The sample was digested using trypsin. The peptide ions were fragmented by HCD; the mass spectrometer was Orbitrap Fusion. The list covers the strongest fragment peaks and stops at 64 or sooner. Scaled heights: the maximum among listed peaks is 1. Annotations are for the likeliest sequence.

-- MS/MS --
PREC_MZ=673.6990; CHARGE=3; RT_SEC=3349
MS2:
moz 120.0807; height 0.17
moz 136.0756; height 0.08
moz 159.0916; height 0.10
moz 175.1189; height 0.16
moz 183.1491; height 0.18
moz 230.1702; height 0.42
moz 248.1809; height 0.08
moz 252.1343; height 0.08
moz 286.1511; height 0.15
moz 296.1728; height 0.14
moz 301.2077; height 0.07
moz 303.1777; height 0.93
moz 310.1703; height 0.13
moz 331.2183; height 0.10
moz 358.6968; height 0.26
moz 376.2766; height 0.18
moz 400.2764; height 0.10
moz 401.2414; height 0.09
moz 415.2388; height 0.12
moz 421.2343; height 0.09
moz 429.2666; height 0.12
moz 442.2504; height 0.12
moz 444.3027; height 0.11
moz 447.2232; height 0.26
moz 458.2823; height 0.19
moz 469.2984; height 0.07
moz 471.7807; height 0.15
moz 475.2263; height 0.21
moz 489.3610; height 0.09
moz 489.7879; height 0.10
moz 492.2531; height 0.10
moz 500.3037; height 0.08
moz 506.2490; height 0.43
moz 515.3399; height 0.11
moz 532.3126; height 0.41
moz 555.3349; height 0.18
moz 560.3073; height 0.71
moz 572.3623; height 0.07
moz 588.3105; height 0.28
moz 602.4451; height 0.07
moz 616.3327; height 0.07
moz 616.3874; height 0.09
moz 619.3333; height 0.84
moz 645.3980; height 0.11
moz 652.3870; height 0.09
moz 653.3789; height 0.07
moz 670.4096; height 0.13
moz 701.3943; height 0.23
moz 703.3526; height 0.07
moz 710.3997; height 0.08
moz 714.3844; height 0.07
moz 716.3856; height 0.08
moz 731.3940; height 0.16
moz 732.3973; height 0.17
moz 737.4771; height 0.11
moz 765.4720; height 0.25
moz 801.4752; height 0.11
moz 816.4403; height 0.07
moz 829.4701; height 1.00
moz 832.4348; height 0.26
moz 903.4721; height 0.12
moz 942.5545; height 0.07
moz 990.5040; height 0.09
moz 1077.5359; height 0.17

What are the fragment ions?
y1	175.1189
tag ion	230.1702
y2-NH3	286.1511
y2	303.1777
internal IISS	401.2414
internal MLIG	415.2388
b2-CH4SO	442.2504
y4	475.2263
b2	506.2490
b3-CH4SO	555.3349
y5	588.3105
b3	619.3333
b4-CH4SO	652.3870
y6	701.3943
b4	716.3856
b5-CH4SO	765.4720
a5	801.4752
b5	829.4701
y7	832.4348
y8	903.4721
b6	942.5545
y9	990.5040
y10	1077.5359

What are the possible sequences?
  (tmt)-M(ox)ELPIISSAMLIGDQR: 99%

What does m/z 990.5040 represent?
What appears at m/z 990.5040 is y9, namely the last 9 residues (SAMLIGDQR), charge 1+.

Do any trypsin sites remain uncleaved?
None were missed.

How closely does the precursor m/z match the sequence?
The error is +0.4 ppm, given a calculated m/z of 673.6987.